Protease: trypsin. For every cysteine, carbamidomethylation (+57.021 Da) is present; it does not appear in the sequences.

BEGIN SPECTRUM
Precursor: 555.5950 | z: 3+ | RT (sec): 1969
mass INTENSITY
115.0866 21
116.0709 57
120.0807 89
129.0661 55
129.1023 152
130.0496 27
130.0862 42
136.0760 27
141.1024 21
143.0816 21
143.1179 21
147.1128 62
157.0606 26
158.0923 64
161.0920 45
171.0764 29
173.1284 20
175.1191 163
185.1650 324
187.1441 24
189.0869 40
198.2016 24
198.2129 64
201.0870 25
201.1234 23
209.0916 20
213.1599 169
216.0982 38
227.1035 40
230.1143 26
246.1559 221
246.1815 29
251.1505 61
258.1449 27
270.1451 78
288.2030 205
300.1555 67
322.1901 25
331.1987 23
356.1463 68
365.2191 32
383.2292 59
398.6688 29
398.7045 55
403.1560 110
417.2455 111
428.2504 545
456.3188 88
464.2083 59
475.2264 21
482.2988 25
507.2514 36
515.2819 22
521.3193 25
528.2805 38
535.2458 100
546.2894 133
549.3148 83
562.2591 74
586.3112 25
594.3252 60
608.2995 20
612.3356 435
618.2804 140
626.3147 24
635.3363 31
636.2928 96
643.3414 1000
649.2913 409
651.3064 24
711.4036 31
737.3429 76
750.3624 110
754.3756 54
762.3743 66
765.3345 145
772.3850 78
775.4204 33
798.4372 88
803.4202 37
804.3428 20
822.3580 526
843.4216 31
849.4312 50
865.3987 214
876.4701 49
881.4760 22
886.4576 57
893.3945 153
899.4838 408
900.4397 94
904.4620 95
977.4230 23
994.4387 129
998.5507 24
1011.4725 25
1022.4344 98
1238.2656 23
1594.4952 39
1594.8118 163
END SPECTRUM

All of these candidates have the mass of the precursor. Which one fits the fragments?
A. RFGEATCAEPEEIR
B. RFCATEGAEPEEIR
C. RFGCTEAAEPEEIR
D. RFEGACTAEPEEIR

B; RFCATEGAEPEEIR.

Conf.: confident, 99%
Explained peaks:
120.0807	immonium F
158.0923	y1-17
175.1191	y1
288.2030	y2
356.1463	internal EPE
417.2455	y3
464.2083	b3
507.2514	a4
528.2805	y4-18
535.2458	b4
546.2894	y4
608.2995	a5
618.2804	b5-18
626.3147	y5-17
636.2928	b5
643.3414	y5
737.3429	a6
754.3756	y6-18
765.3345	b6
772.3850	y6
804.3428	b7-18
822.3580	b7
843.4216	y7
865.3987	a8
893.3945	b8
900.4397	y8
994.4387	a9
1011.4725	y9-18
1022.4344	b9